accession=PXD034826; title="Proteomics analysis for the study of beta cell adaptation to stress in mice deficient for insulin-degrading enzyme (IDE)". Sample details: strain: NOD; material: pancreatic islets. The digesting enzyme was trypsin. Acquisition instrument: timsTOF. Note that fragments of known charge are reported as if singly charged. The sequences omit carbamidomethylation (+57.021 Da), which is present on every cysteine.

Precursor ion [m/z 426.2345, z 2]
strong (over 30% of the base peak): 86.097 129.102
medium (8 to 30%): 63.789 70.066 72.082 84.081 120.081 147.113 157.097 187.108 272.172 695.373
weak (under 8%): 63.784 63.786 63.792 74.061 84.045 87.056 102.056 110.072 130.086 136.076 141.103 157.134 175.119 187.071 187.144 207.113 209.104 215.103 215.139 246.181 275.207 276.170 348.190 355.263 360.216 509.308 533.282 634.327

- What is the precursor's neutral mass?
  Applying (m/z − 1.00728) × 2 yields 850.454 Da.

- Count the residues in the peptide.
  The peptide has 8 residues.

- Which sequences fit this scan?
  1) GVGESFKK: near certain, 98%

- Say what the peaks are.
  72.082 (V immonium), 84.045 (E-H2O immonium), 84.081 (K-NH3 immonium), 102.056 (E immonium), 120.081 (F immonium), 129.102 (a2), 130.086 (y1-NH3), 147.113 (y1), 157.097 (b2), 187.071 (GE internal), 275.207 (y2), 276.170 (FK internal), 348.190 (y6++), 509.308 (y4), 695.373 (y6)

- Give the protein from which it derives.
  Hypoxia up-regulated protein 1 (Hyou1, Q9JKR6), residues 523 to 530.